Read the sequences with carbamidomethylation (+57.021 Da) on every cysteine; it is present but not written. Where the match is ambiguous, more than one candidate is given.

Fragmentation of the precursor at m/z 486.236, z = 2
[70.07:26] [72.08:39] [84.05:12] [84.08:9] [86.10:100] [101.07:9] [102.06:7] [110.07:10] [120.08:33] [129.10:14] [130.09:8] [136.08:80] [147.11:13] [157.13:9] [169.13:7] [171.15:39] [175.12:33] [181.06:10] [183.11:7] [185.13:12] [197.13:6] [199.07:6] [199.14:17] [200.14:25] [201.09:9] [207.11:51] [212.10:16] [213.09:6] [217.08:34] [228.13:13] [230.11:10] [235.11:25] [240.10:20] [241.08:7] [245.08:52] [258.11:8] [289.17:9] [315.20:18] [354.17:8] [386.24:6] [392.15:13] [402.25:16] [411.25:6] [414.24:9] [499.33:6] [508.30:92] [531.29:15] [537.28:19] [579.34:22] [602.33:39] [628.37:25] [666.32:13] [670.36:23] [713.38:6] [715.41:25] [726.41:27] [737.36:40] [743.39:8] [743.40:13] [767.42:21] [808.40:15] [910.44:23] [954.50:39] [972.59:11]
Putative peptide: YAAESFQR
Assignment confidence: 99%
Molecular formula: C43H62N12O14
Bond coverage: 5 of 7
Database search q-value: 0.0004
Organism: Sordaria macrospora
Peak annotations: immonium E-18 at 84.05; immonium Q at 101.07; immonium E at 102.06; immonium F at 120.08; immonium Y at 136.08; y1 at 175.12; a2 at 207.11; b2 at 235.11; y4 at 537.28; y5 at 666.32; y6 at 737.36; y7 at 808.40

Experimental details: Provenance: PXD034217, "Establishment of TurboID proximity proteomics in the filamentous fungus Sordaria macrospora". The sample was sourced from Sordaria macrospora. Sample conditions: material: mycelium; medium: Sordaria Westergaard's medium with 50 nM biotin and 40 mg/L arginine; time: 4 days growth; treatment: biotin boost 10 µM, 30 min; extract: biotin affinity purification (Strep-Tactin). Enzymatic digestion was performed using trypsin. Instrument: Q Exactive HF. Peaks come from MaxQuant's processed lists, in which most multiply charged fragments are given as 1+.